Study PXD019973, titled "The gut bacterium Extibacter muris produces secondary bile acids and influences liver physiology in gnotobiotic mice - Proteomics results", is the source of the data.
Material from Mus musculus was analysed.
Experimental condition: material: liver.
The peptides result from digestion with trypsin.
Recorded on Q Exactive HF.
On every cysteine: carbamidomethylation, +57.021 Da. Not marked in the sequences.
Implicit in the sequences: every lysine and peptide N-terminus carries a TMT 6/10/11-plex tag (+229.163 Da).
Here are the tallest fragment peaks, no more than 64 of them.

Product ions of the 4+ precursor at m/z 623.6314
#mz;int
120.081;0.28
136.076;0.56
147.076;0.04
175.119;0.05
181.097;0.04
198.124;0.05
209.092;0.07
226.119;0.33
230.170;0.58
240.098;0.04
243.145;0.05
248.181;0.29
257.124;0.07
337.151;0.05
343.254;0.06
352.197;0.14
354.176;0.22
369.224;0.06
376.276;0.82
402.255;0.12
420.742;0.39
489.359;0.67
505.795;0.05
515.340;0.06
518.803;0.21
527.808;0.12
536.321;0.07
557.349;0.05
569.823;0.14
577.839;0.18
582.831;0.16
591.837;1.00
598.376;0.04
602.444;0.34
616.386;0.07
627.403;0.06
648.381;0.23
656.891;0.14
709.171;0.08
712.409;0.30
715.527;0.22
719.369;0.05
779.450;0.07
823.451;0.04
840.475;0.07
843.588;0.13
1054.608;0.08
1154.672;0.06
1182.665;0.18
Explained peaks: 198.12 is QP-CO internal, 226.12 is QP internal, 230.17 is whole tag, 257.12 is QQ internal, 343.25 is b1, 354.18 is QPQ internal, 376.28 is y1, 420.74 is b5^2+, 489.36 is y2, 518.80 is b7-H2O^2+, 527.81 is b7^2+, 582.83 is b8-H2O^2+, 591.84 is b8^2+, 602.44 is y3, 648.38 is b9^2+, 712.41 is b10^2+, 715.53 is y4, 823.45 is b5-NH3, 840.48 is b5, 843.59 is y5, 1054.61 is b7, 1154.67 is a8, 1182.67 is b8
Match: LRPEDITQIQPQQLLLK [high]
Modifications: only the fixed ones
Explained intensity: 69%
Bonds covered: 11 of 16
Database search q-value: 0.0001
Source protein: Integrin beta-1 (Itgb1, P09055)
Position in protein: 106-122
Protein's organism: Mus musculus
Observed mass: 2490.496 Da